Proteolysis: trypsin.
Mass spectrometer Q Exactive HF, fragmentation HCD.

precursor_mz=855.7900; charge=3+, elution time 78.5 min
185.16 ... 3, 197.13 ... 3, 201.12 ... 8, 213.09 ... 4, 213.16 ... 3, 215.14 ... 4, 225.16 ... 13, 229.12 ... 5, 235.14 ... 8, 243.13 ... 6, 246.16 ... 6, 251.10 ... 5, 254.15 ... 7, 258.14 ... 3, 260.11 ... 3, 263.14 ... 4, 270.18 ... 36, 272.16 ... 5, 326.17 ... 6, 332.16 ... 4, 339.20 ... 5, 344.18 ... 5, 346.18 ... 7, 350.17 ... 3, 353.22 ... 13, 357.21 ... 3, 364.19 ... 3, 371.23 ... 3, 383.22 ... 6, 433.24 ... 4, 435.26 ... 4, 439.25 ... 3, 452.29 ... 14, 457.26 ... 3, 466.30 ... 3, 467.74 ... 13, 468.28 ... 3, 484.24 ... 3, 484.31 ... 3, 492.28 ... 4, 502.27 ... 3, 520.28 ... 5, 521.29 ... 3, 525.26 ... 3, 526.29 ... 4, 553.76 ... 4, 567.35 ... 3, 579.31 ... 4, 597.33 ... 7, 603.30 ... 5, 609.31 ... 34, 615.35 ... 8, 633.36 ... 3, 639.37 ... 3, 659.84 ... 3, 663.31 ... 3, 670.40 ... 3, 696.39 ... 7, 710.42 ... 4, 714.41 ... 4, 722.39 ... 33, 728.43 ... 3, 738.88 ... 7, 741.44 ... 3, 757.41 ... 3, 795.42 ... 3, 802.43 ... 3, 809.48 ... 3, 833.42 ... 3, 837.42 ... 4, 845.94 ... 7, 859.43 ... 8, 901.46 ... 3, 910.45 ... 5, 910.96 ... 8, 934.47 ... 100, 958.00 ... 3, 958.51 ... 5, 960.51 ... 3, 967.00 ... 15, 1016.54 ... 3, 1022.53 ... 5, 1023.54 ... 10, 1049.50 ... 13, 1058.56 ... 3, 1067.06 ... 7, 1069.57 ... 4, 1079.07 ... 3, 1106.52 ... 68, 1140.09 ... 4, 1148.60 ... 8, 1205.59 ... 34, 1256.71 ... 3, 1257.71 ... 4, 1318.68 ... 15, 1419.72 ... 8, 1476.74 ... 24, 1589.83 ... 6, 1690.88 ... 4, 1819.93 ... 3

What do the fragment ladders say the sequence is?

The neutral mass is 2564.348 Da for the 3+ precursor at m/z 855.7900.

y series, C-terminal residue first, counted from water plus a proton (19.018):
y2 246.16: +227.14 = possibly A + R, or L/I + N, or Q + V
y3 383.22: +137.06 = H
y5 609.31: +226.09 = possibly E + P
y6 722.39: +113.08 = L/I
y7 837.42: +115.03 = D
y8 934.47: +97.05 = P
y9 1049.50: +115.03 = D
y10 1106.52: +57.02 = G
y11 1205.59: +99.07 = V
y12 1318.68: +113.09 = L/I
y13 1419.72: +101.04 = T
y14 1476.74: +57.02 = G
y15 1589.83: +113.09 = L/I
y16 1690.88: +101.05 = T
y17 1819.93: +129.05 = E
Final y -> MH+: 745.43 = a gap, left open

For the b series, read from the N-terminus and start from a proton (1.007):
b ion 270.18: +269.17 = possibly L/I + R
b ion 433.24: +163.06 = Y
b ion 520.28: +87.04 = S
b ion 633.36: +113.08 = L/I

Across the two ladders, b 633.36 to the complement of y 1819.93: 113.07 = L/I

These singly charged ions give only part of the sequence: [269.17 Da]YSLLETLGTLVGDPDL[226.09 Da]H[227.14 Da]. Each L may be isoleucine.

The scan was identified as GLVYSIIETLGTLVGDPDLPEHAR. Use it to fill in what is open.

269.17 Da is GLV, whose residues add up to 269.174.
226.09 Da is PE, whose residues add up to 226.095.
227.14 Da is AR, whose residues add up to 227.138.
Calculated mass 2564.349 Da; observed 2564.348 Da.

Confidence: firm, 99%
Marked peaks:
y8: 934.47
y10: 1106.52
b3: 270.18
y11: 1205.59
y5: 609.31
y6: 722.39
y14: 1476.74
y12: 1318.68
y18^2: 967.00
y9: 1049.50
y8^2: 467.74
y19^2: 1023.54
y21^2: 1148.60
y13: 1419.72
internal-SI: 201.12
b6-18: 615.35
internal-VY-28: 235.14
internal-TLG-18: 254.15
y14^2: 738.88
y16^2: 845.94
y20^2: 1067.06
internal-YSI-18: 346.18
y3: 383.22
internal-PDL: 326.17
y15: 1589.83
internal-IE: 243.13
y2: 246.16
internal-IET: 344.18
internal-YS: 251.10
y11^2: 603.30
internal-DL: 229.12
b5: 520.28
internal-TLG: 272.16
internal-DP: 213.09
internal-TL: 215.14
y16: 1690.88
internal-VYS-18: 332.16
y21-17^2: 1140.09
internal-VY: 263.14
y7: 837.42
a5: 492.28
b4: 433.24
y10^2: 553.76
y12^2: 659.84
b5-18: 502.27
b6: 633.36
y15^2: 795.42
y17: 1819.93
internal-GTLV: 371.23
internal-YSI: 364.19
internal-LV: 213.16
y18-18^2: 958.00
internal-LV-28: 185.16
internal-TL-18: 197.13
y17-18^2: 901.46
internal-VYS: 350.17
y20-17^2: 1058.56
internal-IIET: 457.26